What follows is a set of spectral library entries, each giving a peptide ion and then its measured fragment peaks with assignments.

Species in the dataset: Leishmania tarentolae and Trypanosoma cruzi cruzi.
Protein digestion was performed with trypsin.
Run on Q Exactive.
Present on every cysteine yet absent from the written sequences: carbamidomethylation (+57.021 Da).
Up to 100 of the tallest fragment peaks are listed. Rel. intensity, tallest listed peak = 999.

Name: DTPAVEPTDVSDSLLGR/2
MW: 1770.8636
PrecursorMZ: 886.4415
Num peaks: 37
141.102 94 int PA-28
169.097 299 int PA
175.119 45 y_1
178.052 38
210.025 230
212.019 33
226.907 26
232.139 35 y_2
268.165 171 int PAV
290.372 29
296.124 65 b_3-18
314.132 66 b_3
314.578 30
315.868 26
341.659 27
367.162 38 b_4-18
369.212 68 int TPAV
385.169 194 b_4
397.207 335 int PAVE
425.171 32
466.228 47 b_5-18
484.241 85 b_5
545.340 69 y_5
580.150 29
580.302 80 y_11^2+
595.271 77 b_6-18
613.281 46 b_6
747.396 94 y_7
769.400 41 y_15-18^2+
778.400 228 y_15^2+
846.471 125 y_8
1062.551 47 y_10
1159.594 999 y_11
1270.638 130 y_12-18
1288.635 444 y_12
1387.709 128 y_13
1458.724 70 y_14
Certainty: 0.99

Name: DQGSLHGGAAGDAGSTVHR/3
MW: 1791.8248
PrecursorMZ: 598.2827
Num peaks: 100
127.050 30 int GS-18
129.066 145 int GA
133.061 681
143.081 35 int AA
145.061 45 int GS
158.093 28 y_1-17
159.077 47 int DA-28
171.077 35 int ST-18
173.056 62 int GD
173.129 25
175.119 338 y_1
181.061 40
184.072 48
186.088 32 int QG
187.071 61 int DA
189.087 18 int ST
195.088 37 int HG
198.088 29
199.072 26
200.104 24 int GAA
202.084 18
209.056 85
210.040 29
216.098 79 a_2
226.083 117 b_2-18
227.067 221 b_2-17
228.098 19
244.093 601 b_2
251.151 34 int LH
252.110 19 int HGG
252.146 35
256.652 29 y_4^2+
270.109 27
283.105 27 b_3-18
294.167 20 y_2-18
295.153 47 y_2-17
300.167 53 y_5^2+
301.115 85 b_3
312.179 265 y_2
315.130 43 int AAGD
323.146 30 int HGGA
328.677 54 y_6^2+
338.183 21 int SLH
343.125 26
353.109 19
364.196 64 y_7^2+
367.210 80
370.137 31 b_4-18
388.147 28 b_4
394.182 20
395.206 100 int GSLH
411.247 259 y_3
430.184 19
434.214 18
452.225 31
509.244 26
512.295 365 y_4
533.733 36 b_12^2+
566.232 70
580.283 87
581.299 20
610.295 32
620.280 22 b_6-18
638.302 77
646.809 66 y_14^2+
651.321 66
656.349 999 y_6
679.321 18
691.314 57
695.319 28 b_7
708.346 56
709.367 42
727.386 369 y_7
752.335 45 b_8
766.357 53
766.873 34 y_17-17^2+
775.381 138 y_17^2+
788.335 24
795.373 28 a_9
805.362 36 b_9-18
806.354 36
823.370 385 b_9
842.414 128 y_8
876.398 22 b_10-18
881.430 21 y_9-18
882.411 17 y_9-17
894.408 152 b_10
899.436 235 y_9
916.387 21
934.406 50 b_11-17
951.435 86 b_11
970.470 95 y_10
1041.510 27 y_11
1048.442 18 b_12-18
1049.434 36 b_12-17
1066.459 228 b_12
1098.526 43 y_12
1137.512 46
1155.551 168 y_13
1194.507 40 b_14
Certainty: 0.99

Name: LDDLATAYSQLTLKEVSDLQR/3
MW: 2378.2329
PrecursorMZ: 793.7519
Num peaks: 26
175.118 85 y_1
178.054 279
183.113 73
185.130 69 int LA
201.124 291 a_2
202.445 56
203.020 67
210.026 526
226.119 104
229.119 492 b_2
292.386 68
344.146 999 b_3
415.184 101 int DDLA
416.264 201 y_3
514.198 67
528.271 80 b_5
618.326 137 y_5
717.387 159 y_6
717.960 79
787.491 75
846.435 315 y_7
974.526 244 y_8
1087.606 142 y_9
1143.464 89
1188.651 188 y_10
1301.745 114 y_11
Certainty: 0.99

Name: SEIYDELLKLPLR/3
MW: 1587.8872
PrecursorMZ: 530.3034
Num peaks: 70
110.071 26
120.081 47
126.055 271
129.102 217
136.076 407 imm(Y)
144.065 74
154.049 279
158.093 45 y_1-17
166.966 91
171.076 279
172.061 45
173.317 26
175.119 342 y_1
175.131 32
189.087 999 a_2
197.128 70
199.070 41 b_2-18
210.026 95
210.396 28
211.009 73
215.139 111 int EI-28
217.082 821 b_2
217.413 33
233.092 29
242.187 63 int LK
243.133 71 int EI
245.076 164 int DE
249.159 266 int IY-28
251.103 44 int YD-28
271.176 63 y_2-17
277.155 59 int IY
279.097 210 int YD
300.119 36
330.166 48 b_3
351.272 29
358.160 155 int DEL
368.229 58 y_3-17
380.145 35
385.255 467 y_3
392.182 115 int IYD
408.139 336 int YDE
426.807 80 y_7^2+
466.707 29
471.245 55 int DELL
482.318 54 y_8-18^2+
491.325 201 y_8^2+
493.231 59 b_4
495.308 67
498.339 466 y_4
503.213 59
512.338 410
513.322 193
521.226 283 int EIYD
548.841 254 y_9^2+
606.313 64
626.434 691 y_5
630.371 630 y_10^2+
630.466 47
634.314 68
686.914 300 y_11^2+
739.517 692 y_6
742.429 41 y_12-18^2+
772.152 34
852.603 292 y_7
875.495 77
981.641 224 y_8
988.570 54
1096.670 384 y_9
1259.748 135
1484.215 36
Certainty: 0.99

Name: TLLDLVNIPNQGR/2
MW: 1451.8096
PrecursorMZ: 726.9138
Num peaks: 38
101.072 109 imm(Q)
105.481 97
110.071 755
120.081 658
129.102 498
136.076 272
139.501 112
159.092 131
160.431 82
163.735 79
169.133 130
175.119 244 y_1
178.053 149
180.642 84
187.144 849 a_2
210.025 314
215.139 679 b_2
222.232 119
229.117 121 int LD
233.266 101
244.167 108
262.557 101
305.719 91
327.040 98
342.200 197 int LLD
344.648 94
394.582 92
425.238 201 b_4-18
443.249 253 b_4
445.250 120
571.294 999 y_5
684.380 122 y_6
703.911 110
798.422 602 y_7
897.481 375 y_8
1010.570 168 y_9
1125.591 353 y_10
1238.685 174 y_11
Certainty: 0.99

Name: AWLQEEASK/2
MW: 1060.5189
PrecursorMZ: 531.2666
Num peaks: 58
75.056 57
84.045 41 imm(E-18)
84.081 46 imm(K-17)
86.097 364 imm(L/I)
88.600 20
97.672 47
99.056 781
101.071 111 imm(Q)
102.056 26 imm(E)
111.741 24
129.102 110 y_1-18
130.066 137
130.086 43 y_1-17
131.118 52
132.081 412
147.113 98 y_1
158.084 26
159.092 173 imm(W)
169.061 33
170.060 62
175.120 29
185.108 25
186.087 49
187.087 858
213.103 56
225.123 25
230.129 719 a_2
234.146 96 y_2
240.097 22
241.082 32
242.150 101 int LQ
254.150 30
255.148 37
258.124 999 b_2
272.175 80 int WL-28
300.169 43 int WL
305.181 156 y_3
314.145 36
347.203 31
370.122 25
371.193 46 int LQE
387.152 47 int QEE
434.223 124 y_4
448.250 37
500.240 40 int LQEE
545.256 54 y_5-18
553.253 23
563.269 182 y_5
564.263 28
634.330 39
673.315 88 y_6-18
674.299 195 y_6-17
691.327 313 y_6
747.410 30
769.369 29
804.409 694 y_7
858.346 26
875.465 43
Certainty: 0.99